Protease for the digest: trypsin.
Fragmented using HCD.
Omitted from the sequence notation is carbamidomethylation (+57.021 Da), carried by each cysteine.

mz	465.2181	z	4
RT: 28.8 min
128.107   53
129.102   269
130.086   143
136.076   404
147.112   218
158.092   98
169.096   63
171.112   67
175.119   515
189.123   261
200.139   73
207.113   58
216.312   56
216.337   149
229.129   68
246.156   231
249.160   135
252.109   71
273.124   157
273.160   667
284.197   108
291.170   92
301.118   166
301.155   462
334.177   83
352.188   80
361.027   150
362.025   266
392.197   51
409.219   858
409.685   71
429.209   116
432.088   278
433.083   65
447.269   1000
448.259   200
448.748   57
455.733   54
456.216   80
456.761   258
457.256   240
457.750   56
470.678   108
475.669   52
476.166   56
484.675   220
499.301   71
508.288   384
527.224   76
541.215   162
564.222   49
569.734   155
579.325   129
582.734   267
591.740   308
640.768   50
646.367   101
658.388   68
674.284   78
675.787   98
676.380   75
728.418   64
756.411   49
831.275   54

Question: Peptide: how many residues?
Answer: The peptide is 16 residues long.

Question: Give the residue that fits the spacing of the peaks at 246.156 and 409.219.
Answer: Gap 163.063: tyrosine (Y), residue mass 163.063.

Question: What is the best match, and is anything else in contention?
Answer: HNNCM[Oxidation]ASHLTPAVYAR, probability 99%

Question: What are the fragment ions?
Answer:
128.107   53 n/a
129.102   269 n/a
130.086   143 n/a
136.076   404 Y immonium
147.112   218 n/a
158.092   98 y1-NH3
169.096   63 n/a
171.112   67 n/a
175.119   515 y1
189.123   261 n/a
200.139   73 n/a
207.113   58 n/a
216.312   56 n/a
216.337   149 n/a
229.129   68 y2-NH3
246.156   231 y2
249.160   135 n/a
252.109   71 b2
273.124   157 n/a
273.160   667 n/a
284.197   108 n/a
291.170   92 n/a
301.118   166 n/a
301.155   462 n/a
334.177   83 int(AVY)
352.188   80 n/a
361.027   150 n/a
362.025   266 n/a
392.197   51 y3-NH3
409.219   858 y3
409.685   71 n/a
429.209   116 n/a
432.088   278 n/a
433.083   65 n/a
447.269   1000 n/a
448.259   200 n/a
448.748   57 n/a
455.733   54 n/a
456.216   80 n/a
456.761   258 n/a
457.256   240 n/a
457.750   56 n/a
470.678   108 n/a
475.669   52 b8-H2O++
476.166   56 b8-NH3++
484.675   220 b8++
499.301   71 n/a
508.288   384 y4
527.224   76 n/a
541.215   162 b9++
564.222   49 n/a
569.734   155 n/a
579.325   129 y5
582.734   267 b10-H2O++
591.740   308 b10++
640.768   50 n/a
646.367   101 n/a
658.388   68 n/a
674.284   78 n/a
675.787   98 b12++
676.380   75 y6
728.418   64 n/a
756.411   49 n/a
831.275   54 b7

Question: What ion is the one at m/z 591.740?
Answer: m/z: 591.740 | Ion: b10++ | Description: the first 10 residues (HNNCMASHLT), charge 2+